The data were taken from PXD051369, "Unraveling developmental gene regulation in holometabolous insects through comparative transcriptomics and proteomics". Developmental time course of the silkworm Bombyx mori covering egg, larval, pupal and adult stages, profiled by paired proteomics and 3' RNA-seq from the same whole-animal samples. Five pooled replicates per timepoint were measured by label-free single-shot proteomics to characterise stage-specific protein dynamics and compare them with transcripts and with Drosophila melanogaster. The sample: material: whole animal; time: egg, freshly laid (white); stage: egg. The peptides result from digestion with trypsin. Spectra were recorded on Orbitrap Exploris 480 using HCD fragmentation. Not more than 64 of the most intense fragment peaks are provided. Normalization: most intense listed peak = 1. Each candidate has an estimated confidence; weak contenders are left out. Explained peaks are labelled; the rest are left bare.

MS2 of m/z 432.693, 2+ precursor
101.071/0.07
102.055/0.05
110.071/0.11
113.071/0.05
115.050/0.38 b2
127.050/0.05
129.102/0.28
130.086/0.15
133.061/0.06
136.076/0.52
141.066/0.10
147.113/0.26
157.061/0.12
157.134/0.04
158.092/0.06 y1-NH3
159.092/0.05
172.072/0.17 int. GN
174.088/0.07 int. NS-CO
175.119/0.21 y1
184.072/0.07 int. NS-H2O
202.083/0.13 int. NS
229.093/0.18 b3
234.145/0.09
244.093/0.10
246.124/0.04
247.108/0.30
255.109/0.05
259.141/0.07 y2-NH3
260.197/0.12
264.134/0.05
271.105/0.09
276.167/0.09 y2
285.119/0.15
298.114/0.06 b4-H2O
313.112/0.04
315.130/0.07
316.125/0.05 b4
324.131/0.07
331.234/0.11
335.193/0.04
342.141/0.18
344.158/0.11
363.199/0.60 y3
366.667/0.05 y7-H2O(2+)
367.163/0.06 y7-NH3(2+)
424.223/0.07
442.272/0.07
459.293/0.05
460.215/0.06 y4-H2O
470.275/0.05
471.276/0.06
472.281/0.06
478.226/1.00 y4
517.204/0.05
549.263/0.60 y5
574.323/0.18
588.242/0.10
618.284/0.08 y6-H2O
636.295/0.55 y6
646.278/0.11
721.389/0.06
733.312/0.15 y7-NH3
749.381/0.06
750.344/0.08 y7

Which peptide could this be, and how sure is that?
{"GGNSADSTR": "99%"}

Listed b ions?
b2, b3 and b4.

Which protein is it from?
Low molecular mass lipoprotein PBMHPC-23 (P09338), residues 194 to 202 (other genes whose proteins hold it: 3).

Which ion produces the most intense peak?
The m/z 478.226 peak is y4, meaning the last 4 residues (DSTR), charge 1+.

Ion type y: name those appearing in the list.
y1, y2, y3, y4, y5, y6 and y7.